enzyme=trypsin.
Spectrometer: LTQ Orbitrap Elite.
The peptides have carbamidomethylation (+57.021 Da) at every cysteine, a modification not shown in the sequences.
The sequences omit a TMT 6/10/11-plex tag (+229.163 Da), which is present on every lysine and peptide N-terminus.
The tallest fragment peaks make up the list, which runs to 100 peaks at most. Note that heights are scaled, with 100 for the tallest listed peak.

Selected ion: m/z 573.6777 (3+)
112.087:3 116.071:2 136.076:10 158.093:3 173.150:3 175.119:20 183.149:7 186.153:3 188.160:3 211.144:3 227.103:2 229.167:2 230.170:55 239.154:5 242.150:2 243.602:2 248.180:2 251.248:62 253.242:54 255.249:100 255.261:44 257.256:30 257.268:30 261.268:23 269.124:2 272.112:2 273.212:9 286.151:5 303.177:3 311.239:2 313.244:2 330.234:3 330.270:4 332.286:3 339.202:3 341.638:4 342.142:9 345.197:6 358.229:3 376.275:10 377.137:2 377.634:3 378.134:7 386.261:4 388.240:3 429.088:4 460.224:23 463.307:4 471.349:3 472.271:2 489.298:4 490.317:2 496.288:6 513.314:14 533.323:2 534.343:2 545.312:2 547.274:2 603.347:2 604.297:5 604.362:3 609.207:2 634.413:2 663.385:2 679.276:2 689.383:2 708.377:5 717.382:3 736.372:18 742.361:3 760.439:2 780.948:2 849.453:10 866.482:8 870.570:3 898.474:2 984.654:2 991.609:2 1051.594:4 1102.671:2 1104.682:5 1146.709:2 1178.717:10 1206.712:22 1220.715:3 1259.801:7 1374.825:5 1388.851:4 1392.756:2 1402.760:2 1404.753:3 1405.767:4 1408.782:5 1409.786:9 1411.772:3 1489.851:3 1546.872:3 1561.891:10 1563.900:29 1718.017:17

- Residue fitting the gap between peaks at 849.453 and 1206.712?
  Gap: 357.259 | Match: lysine (K) with a TMT 6/10/11-plex tag | Residue mass: 357.258

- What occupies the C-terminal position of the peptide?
  R (arginine).

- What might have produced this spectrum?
  DDLYLKPIQR [0.99]

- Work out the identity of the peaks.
  112.087 → immonium R-NH3
136.076 → immonium Y
158.093 → y1-NH3
175.119 → y1
230.170 → cleaved tag
286.151 → y2-NH3
303.177 → y2
345.197 → b1
460.224 → b2
496.288 → y4-NH3
513.314 → y4
545.312 → a3
708.377 → a4
736.372 → b4
849.453 → b5
870.570 → y5
1146.709 → y7
1178.717 → a6
1206.712 → b6
1259.801 → y8
1374.825 → y9